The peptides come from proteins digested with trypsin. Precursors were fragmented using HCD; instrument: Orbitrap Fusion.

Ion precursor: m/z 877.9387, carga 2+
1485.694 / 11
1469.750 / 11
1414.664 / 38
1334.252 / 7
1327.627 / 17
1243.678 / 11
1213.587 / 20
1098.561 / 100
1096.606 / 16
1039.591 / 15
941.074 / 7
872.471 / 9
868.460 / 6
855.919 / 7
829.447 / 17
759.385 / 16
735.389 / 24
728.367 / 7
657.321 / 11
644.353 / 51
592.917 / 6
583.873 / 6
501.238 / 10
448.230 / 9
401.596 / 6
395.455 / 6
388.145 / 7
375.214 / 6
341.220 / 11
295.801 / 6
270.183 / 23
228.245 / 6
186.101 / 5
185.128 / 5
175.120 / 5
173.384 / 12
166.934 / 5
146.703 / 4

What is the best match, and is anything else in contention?
GVLASNDPELDPVSWR (confident, 99%)

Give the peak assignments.
y1 = 175.120, internal-LA = 185.128, b3 = 270.183, b4 = 341.220, internal-ASND = 388.145, y3 = 448.230, y5 = 644.353, b7 = 657.321, y6 = 759.385, y7 = 872.471, y9 = 1098.561, y10 = 1213.587, y11 = 1327.627, y12 = 1414.664, y13 = 1485.694

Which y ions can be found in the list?
y1, y3, y5, y6, y7, y9, y10, y11, y12 and y13.

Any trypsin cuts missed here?
Count: 0.